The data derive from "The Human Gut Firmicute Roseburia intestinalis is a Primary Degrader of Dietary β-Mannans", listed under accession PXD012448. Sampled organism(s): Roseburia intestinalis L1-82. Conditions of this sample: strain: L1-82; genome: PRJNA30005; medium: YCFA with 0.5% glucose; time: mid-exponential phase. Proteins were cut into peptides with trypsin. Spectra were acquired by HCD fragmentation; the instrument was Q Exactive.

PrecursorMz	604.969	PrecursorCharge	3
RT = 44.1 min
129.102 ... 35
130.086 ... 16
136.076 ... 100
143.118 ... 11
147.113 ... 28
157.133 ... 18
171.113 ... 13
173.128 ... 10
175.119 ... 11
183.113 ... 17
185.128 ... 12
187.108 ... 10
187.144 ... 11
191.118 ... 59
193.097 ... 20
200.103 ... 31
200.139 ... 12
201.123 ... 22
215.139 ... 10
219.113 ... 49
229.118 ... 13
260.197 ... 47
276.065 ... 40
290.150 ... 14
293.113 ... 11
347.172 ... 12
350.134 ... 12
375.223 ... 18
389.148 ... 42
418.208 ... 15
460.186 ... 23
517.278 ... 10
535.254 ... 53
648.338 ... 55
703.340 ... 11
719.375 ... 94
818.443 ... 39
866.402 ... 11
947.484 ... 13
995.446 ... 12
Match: AFAQVEGYEVALC(+57.02)DIK (prob. 0.99)
Formula: C81H125N19O26S; Calculated mass: 1811.8764 Da; Intensity explained: 90%; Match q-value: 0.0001; Measured neutral mass: 1811.885 Da; Stretches of unproven order: A1-F2, E6-G7
What each peak is:
m/z 129.102: y1-H2O
m/z 130.086: y1-NH3
m/z 136.076: Imm-Y
m/z 143.118: internal VA-CO
m/z 147.113: y1
m/z 157.133: internal AL-CO
m/z 171.113: internal VA
m/z 185.128: internal AL
m/z 191.118: a2
m/z 200.103: internal AQ
m/z 201.123: internal VE-CO
m/z 219.113: b2
m/z 229.118: internal VE
m/z 260.197: y2
m/z 276.065: internal C(+57.02)D
m/z 290.150: b3
m/z 293.113: internal YE
m/z 347.172: internal FAQ
m/z 350.134: internal EGY
m/z 375.223: y3
m/z 389.148: internal LC(+57.02)D
m/z 418.208: b4
m/z 460.186: internal ALC(+57.02)D
m/z 517.278: b5
m/z 535.254: y4
m/z 648.338: y5
m/z 703.340: b7
m/z 719.375: y6
m/z 818.443: y7
m/z 866.402: b8
m/z 947.484: y8
m/z 995.446: b9